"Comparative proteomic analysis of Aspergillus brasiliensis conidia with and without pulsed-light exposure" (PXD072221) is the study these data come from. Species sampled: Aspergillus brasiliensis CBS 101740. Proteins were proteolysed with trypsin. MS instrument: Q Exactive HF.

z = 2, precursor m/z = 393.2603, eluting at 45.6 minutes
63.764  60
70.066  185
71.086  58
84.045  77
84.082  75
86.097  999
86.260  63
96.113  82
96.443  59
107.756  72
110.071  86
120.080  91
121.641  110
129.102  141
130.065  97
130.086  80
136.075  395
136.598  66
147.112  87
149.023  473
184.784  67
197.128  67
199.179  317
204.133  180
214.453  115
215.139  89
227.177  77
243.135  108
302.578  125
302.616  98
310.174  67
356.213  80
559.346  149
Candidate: LIELIGK (very likely, 85%)
Monoisotopic mass: 784.5058 Da | Precursor mass error: +0.3 ppm | Cleavages seen: 4 of 6 | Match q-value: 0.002 | Order not shown by the fragments: none
Annotated peaks:
147.112 y1
204.133 y2
559.346 y5
227.177 b2
356.213 b3
129.102 y1-H2O
130.086 y1-NH3
199.179 a2
215.139 int. IE-CO
243.135 int. IE
84.045 imm. E-H2O
84.082 imm. K-NH3
86.097 imm. L/I